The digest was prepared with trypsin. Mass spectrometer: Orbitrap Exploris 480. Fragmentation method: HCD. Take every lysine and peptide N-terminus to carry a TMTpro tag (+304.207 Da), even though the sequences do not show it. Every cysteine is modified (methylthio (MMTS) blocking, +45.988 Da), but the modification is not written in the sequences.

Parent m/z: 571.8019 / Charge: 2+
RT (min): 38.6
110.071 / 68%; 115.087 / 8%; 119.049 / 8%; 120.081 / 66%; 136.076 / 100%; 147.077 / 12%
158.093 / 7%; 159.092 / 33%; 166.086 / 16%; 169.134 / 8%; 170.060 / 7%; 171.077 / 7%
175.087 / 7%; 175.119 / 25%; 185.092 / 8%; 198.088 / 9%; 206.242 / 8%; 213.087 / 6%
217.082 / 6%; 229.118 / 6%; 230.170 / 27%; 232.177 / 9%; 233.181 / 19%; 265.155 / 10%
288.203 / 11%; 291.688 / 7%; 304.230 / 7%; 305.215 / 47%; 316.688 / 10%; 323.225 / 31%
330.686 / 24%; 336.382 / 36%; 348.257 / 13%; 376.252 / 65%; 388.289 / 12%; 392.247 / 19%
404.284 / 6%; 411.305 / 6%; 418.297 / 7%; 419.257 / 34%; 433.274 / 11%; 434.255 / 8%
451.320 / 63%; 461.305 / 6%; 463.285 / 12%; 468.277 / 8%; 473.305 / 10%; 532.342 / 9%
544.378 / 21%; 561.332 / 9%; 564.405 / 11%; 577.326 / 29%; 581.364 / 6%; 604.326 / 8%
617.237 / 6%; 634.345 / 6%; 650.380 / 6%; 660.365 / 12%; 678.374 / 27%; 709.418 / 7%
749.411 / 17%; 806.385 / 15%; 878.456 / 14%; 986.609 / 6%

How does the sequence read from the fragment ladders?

Precursor m/z 571.8019, charge 2+, neutral mass 1141.589 Da.

Starting from a proton (1.007), the b series reads from the N-terminus:
b1 376.252: +375.245 = A with the terminal +304.21
b2 463.285: +87.033 = S
b3 577.326: +114.041 = N
b4 678.374: +101.048 = T
b5 749.411: +71.037 = A
b6 878.456: +129.045 = E
From the last b ion up to MH+ less water: 246.13 = a mass that would fit F + V

The steps fix ASNTAE<gap 246.13>, where a mass stands for residues that they leave open.

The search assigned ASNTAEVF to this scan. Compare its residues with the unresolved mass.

Gap 246.13 -> VF (246.137)
Peptide mass: 1141.594 Da (calculated).

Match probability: 99%
Assignments: F immonium (120.081); b1+ (376.252); cleaved tag (305.215); b3+ (577.326); b4+ (678.374); b5+ (749.411); y1+ (166.086); b6+ (878.456); a1+ (348.257); b2+ (463.285); b4-H2O+ (660.365); y2+ (265.155); a4+ (650.380)